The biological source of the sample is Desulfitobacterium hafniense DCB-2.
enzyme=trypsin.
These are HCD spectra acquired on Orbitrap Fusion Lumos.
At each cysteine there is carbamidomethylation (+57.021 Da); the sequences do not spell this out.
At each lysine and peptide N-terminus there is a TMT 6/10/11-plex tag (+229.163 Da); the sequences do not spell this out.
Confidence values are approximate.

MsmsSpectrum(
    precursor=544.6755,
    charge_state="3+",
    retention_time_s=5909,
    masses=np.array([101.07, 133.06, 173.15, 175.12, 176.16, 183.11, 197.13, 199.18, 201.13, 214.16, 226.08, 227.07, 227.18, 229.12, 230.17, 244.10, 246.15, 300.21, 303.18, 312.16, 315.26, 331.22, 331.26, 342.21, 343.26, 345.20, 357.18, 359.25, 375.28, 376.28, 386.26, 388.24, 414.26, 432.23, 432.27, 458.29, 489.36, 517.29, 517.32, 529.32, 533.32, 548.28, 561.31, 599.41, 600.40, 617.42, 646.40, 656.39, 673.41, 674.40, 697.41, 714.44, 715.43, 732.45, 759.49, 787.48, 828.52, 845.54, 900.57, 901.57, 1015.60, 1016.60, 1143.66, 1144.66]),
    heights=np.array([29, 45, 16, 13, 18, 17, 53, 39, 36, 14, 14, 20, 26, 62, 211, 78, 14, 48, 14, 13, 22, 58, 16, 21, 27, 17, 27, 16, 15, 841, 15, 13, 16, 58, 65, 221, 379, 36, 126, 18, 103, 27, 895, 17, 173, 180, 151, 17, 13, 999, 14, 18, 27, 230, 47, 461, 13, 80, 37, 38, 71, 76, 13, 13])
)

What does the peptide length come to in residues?
Residue count: 10.

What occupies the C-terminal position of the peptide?
K, lysine.

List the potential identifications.
TTEIILDQIK [very strong]

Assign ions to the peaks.
b4+ at 674.40, b3+ at 561.31, y1+ at 376.28, b5+ at 787.48, y2+ at 489.36, y4+ at 732.45, cleaved tag at 230.17, y3+ at 617.42, y3-NH3+ at 600.40, a4+ at 646.40, a3+ at 533.32, y5+ at 845.54, int. DQ at 244.10, b7+ M+1 at 1016.60, b7+ at 1015.60, b2+ at 432.27, int. LD at 229.12, b1+ at 331.22, a5+ at 759.49, int. II-CO at 199.18, b6+ M+1 at 901.57, b6+ at 900.57, int. LD-CO at 201.13, immonium Q at 101.07, y4-NH3+ at 715.43, int. LDQ at 357.18, int. II at 227.18, int. ILD at 342.21, y4-H2O+ at 714.44, y3-H2O+ at 599.41, b4-H2O+ at 656.39, b2-H2O+ at 414.26, y1-NH3+ at 359.25, b8+ M+1 at 1144.66, b8+ at 1143.66

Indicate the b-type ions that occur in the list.
b1, b2, b3, b4, b5, b6, b7 and b8.

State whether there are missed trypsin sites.
It has none.